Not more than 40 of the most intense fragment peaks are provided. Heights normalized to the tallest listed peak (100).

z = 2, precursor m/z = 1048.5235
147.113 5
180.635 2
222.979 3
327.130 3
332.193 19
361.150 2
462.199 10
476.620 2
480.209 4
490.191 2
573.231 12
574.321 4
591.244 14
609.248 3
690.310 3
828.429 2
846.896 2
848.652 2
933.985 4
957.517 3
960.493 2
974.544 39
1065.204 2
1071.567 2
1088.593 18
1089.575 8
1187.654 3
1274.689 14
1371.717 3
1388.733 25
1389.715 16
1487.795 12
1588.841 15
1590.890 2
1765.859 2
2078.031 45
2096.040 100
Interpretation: ETGGYTVNSVNPFRIEGQK (confidence 99%)
Mods: none; Share of listed intensity explained: 71%; Cleavages seen: 10 of 18; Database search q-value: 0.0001; Observed mass: 2095.032 Da
Marked peaks: y1 147.113; b4-18 327.130; y3 332.193; b5-18 490.191; y5 574.321; b6-18 591.244; b6 609.248; b7-18 690.310; y8-17 957.517; y8 974.544; y9-17 1071.567; y9 1088.593; y10 1187.654; y11 1274.689; y12-17 1371.717; y12 1388.733; y13 1487.795; y14 1588.841; prec 2096.040

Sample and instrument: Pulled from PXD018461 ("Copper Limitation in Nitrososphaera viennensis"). Sample organism: Nitrososphaera viennensis EN76. The sample: strain: EN76; material: cells; treatment: copper limitation (TETA chelator); time: 13 days; extract: TRIzol protein extract. Enzyme used for proteolysis: trypsin. Data were collected on Q Exactive Plus. The software merged each recognised isotope cluster into one peak at charge 1.